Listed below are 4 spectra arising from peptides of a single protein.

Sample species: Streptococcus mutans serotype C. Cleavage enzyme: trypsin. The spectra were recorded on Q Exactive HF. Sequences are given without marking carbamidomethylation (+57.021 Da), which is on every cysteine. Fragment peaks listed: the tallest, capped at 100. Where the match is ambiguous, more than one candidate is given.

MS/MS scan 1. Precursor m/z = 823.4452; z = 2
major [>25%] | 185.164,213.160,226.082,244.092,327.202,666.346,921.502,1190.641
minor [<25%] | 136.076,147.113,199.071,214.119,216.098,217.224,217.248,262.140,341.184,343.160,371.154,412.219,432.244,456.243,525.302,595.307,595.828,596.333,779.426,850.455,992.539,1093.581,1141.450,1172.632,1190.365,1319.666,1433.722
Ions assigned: imm(Y) 136.076, y1 147.113, a2 185.164, b2 213.160, VN internal 214.119, NE-CO internal 216.098, NE-H2O internal 226.082, NE internal 244.092, y2 262.140, b3 327.202, PTAA internal 341.184, VNE internal 343.160, PTAAA internal 412.219, y4 432.244, b4 456.243, PTAAAL internal 525.302, y5 595.307, y12^2+ 595.828, y6 666.346, y7 779.426, y8 850.455, y9 921.502, y10 992.539, y11 1093.581, y12-H2O 1172.632, y12 1190.641, y13 1319.666, y14 1433.722
Top candidate: IVNEPTAAALAYGLDK - high

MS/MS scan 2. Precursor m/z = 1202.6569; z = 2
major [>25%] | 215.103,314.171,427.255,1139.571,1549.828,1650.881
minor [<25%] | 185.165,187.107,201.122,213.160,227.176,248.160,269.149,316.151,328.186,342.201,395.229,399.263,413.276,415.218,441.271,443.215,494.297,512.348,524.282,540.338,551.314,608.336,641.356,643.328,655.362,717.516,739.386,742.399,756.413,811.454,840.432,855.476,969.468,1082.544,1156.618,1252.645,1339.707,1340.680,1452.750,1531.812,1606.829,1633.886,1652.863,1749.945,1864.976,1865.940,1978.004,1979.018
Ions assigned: VL-CO internal 185.165, a2 187.107, VT internal 201.122, VL internal 213.160, b2 215.103, LL internal 227.176, y2 248.160, b3 314.171, DVT internal 316.151, LDV internal 328.186, LLD internal 342.201, y3 395.229, a4 399.263, b4 427.255, VLLD internal 441.271, y4 494.297, b5 540.338, y5 551.314, y6 608.336, b6 655.362, y7 739.386, y8 840.432, b8 855.476, y9 969.468, y10 1082.544, y11 1139.571, y12 1252.645, y13 1339.707, y14 1452.750, y15-H2O 1531.812, y15 1549.828, y16 1650.881, y17 1749.945, y18 1864.976
Top candidate: DVVLLDVTPLSLGIETMGGVFTK - high

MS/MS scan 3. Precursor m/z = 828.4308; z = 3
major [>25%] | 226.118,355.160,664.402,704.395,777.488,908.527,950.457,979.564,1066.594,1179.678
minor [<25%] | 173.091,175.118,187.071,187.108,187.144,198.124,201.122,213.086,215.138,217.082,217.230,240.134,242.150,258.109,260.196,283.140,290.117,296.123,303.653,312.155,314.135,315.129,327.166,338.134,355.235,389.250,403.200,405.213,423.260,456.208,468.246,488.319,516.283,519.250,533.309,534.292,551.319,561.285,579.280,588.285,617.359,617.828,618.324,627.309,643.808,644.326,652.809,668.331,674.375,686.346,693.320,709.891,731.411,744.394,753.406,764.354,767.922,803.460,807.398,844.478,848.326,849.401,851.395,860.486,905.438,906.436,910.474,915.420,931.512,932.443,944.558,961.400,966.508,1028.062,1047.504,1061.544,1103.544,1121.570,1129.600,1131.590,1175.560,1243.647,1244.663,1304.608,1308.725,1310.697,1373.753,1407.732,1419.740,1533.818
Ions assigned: b2 187.108, PQ-CO internal 198.124, IS internal 201.122, PQ internal 226.118, b3-H2O 240.134, LQ internal 242.150, QE internal 258.109, y2 260.196, SAM internal 290.117, TPQ internal 327.166, b4-NH3 355.160, ILQ internal 355.235, y6^2+ 389.250, ISAM internal 403.200, LQY internal 405.213, y3 423.260, TPQE internal 456.208, PQEI internal 468.246, y4-H2O 533.309, y4-NH3 534.292, y4 551.319, b11-H2O^2+ 579.280, b11^2+ 588.285, b12-H2O^2+ 643.808, b12^2+ 652.809, y5 664.402, b7-H2O 668.331, b7 686.346, y12-H2O^2+ 709.891, y6 777.488, y7 908.527, b9-H2O 932.443, b9 950.457, y8 979.564, b10 1047.504, y9 1066.594, b20-H2O^2+ 1103.544, b11 1175.560, y10 1179.678, b12 1304.608, y11 1308.725
Top candidate: VSANGKEYTPQEISAMILQYLK - high
Likely also present: KSVRHPETGEIIASPDTLITEDMAHYIAEAGVSEVTIR (5+), giving y1 175.118, y4 488.319, y5 617.359, y6 704.395, y7 803.460, y8 860.486, b10 1121.570

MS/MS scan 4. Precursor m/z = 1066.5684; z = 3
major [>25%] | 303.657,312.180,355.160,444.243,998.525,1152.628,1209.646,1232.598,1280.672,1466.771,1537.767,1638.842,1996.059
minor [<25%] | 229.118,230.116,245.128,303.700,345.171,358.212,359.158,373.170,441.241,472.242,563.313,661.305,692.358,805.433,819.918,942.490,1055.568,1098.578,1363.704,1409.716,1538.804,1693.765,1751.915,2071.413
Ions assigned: b2 229.118, y2-NH3 245.128, a4 345.171, b4-H2O 355.160, y3-NH3 358.212, b4 373.170, a5 444.243, b5 472.242, y5 563.313, y6 692.358, y7 805.433, y16^2+ 819.918, y8 942.490, y19^2+ 998.525, y9 1055.568, y21^2+ 1098.578, y10 1152.628, y11 1209.646, y12 1280.672, y26^2+ 1363.704, y13 1409.716, y14 1466.771, y15 1537.767, y16 1638.842, y17 1751.915, y19 1996.059
Top candidate: DLSGVTSTQISLPFITAGEAGPLHLETSLSR - fairly high

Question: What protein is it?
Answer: Chaperone protein DnaK (dnaK, O06942).

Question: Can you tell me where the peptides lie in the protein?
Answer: VSANGKEYTPQEISAMILQYLK (77-98), IVNEPTAAALAYGLDK (142-157), DLSGVTSTQISLPFITAGEAGPLHLETSLSR (242-272), DVVLLDVTPLSLGIETMGGVFTK (358-380).

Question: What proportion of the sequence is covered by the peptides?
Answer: 15% of the protein: 92 of 612 residues.